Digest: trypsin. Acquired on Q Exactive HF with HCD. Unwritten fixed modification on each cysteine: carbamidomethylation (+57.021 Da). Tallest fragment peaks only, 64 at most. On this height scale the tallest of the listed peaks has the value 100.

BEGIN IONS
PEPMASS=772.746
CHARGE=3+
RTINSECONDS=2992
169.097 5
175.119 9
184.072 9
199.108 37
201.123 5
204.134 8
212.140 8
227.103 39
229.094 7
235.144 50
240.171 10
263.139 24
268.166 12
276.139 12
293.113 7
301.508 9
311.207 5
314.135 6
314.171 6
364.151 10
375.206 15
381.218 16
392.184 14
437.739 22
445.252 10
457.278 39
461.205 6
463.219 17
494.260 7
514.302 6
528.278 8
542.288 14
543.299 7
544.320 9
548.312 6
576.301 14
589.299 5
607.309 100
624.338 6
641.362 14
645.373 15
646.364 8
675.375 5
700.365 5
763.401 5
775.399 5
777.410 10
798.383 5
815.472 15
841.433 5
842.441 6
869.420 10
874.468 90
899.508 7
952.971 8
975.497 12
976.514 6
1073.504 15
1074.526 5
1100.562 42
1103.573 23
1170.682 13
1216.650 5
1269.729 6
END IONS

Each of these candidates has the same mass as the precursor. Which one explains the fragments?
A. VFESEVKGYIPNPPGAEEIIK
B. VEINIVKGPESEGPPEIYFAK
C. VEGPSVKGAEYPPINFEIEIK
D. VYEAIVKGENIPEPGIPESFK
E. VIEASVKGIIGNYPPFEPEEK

D
Matched b and y ion counts: 1 for A, 3 for B, 1 for C, 13 for D and 0 for E.

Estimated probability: 0.99
Fragment assignments: 607.309 = y5, 874.468 = y8, 235.144 = a2, 1100.562 = y10, 227.103 = internal PE, 199.108 = internal PE-CO, 263.139 = b2, 1103.573 = b10, 437.739 = y8(2+), 463.219 = b4, 381.218 = y3, 576.301 = b5, 392.184 = b3, 268.166 = internal PGI, 364.151 = internal YEA, 777.410 = y7, 293.113 = internal YE, 494.260 = internal PEPGI, 314.171 = internal EAI, 314.135 = internal PES, 461.205 = internal PESF, 548.312 = a5, 675.375 = b6, 589.299 = y5-H2O, 1216.650 = b11